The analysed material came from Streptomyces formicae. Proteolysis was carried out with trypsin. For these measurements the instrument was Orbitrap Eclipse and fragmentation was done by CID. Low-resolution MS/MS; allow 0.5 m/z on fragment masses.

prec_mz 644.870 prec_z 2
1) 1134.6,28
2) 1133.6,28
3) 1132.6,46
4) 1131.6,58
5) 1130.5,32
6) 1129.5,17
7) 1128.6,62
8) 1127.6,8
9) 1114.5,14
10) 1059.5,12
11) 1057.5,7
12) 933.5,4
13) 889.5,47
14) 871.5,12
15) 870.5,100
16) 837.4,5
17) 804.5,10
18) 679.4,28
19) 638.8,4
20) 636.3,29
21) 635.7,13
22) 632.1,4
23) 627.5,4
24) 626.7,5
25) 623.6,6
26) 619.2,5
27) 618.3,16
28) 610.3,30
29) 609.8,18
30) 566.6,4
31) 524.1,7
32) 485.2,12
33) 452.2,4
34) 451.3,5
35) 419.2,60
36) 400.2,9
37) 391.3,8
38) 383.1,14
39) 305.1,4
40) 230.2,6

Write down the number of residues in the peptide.
The peptide has 8 residues.

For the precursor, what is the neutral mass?
It comes to 1287.725 Da, via (m/z − 1.00728) × 2.

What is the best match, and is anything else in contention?
[+304.2071]-NPYPLPQR
Reliability: 0.98
Alternative assignments: nothing close

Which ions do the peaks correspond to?
400.2: y3, 610.3: y5, 870.5: y7, 419.2: b1, 679.4: b3, 889.5: b5, 1114.5: b7, 383.1: y3-NH3, 391.3: a1, 635.7: precursor-H2O++

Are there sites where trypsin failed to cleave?
Zero.

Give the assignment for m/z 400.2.
That peak, m/z 400.2, is y3: the last 3 residues (PQR), charge 1+.

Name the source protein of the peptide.
L-lysine N6-monooxygenase MbtG (KY5_1976c, A0A291Q6C8), residues 439 to 446.